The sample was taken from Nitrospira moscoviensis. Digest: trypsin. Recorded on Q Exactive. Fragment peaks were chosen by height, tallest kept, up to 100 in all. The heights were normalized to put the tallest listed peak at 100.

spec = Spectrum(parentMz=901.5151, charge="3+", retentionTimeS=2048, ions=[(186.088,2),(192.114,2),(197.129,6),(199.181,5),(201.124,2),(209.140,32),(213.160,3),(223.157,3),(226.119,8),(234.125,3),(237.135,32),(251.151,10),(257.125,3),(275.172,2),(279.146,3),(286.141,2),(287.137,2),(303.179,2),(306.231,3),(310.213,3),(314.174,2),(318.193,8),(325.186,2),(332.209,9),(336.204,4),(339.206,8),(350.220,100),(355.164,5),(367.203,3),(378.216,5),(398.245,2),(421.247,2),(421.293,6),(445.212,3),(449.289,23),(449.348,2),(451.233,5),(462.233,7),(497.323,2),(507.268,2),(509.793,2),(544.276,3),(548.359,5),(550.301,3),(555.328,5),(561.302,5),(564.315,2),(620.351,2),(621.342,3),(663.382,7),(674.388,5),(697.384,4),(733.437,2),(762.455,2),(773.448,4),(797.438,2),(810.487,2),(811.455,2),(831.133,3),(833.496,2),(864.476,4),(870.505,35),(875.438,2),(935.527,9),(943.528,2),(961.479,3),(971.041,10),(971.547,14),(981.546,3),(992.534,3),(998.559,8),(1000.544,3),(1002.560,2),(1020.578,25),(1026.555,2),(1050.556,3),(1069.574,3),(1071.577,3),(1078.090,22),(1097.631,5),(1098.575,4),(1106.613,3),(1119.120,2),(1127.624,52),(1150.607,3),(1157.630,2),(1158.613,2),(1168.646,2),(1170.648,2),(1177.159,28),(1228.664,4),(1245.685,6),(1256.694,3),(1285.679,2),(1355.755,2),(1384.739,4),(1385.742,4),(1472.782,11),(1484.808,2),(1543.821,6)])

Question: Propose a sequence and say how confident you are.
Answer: VLHVVDVAGLRAPFMVQPVIVGTER
Certainty: 99%
Could also be: none

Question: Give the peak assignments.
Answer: 350.22 [b3] | 1127.62 [y21(2+)] | 870.51 [y8] | 209.14 [HV-CO internal] | 237.14 [HV internal] | 1177.16 [y22(2+)] | 1020.58 [y19(2+)] | 449.29 [b4] | 1078.09 [y20(2+)] | 971.55 [y18(2+) 13C] | 1472.78 [y13] | 971.04 [y18(2+)] | 251.15 [LH internal] | 332.21 [b3-H2O] | 935.53 [y17(2+)] | 226.12 [QP internal] | 998.56 [y9] | 462.23 [y4] | 663.38 [b6] | 421.29 [a4] | 197.13 [PV internal] | 1245.69 [y23(2+)] | 1543.82 [y14] | 548.36 [b5] | 451.23 [HVVD internal] | 674.39 [y6] | 561.30 [y5] | 1097.63 [y10] | 336.20 [HVV internal] | 1228.66 [y11] | 773.45 [y7] | 213.16 [b2] | 981.55 [y9-NH3] | 223.16 [LH-CO internal] | 310.21 [PVI internal] | 1069.57 [y20-NH3(2+)] | 544.28 [y5-NH3] | 445.21 [y4-NH3] | 325.19 [VQP internal] | 314.17 [VVD internal] | 1168.65 [y22-NH3(2+)] | 833.50 [b8] | 1119.12 [y21-NH3(2+)] | 286.14 [DVA internal] | 762.46 [b7] | 287.14 [y2-NH3]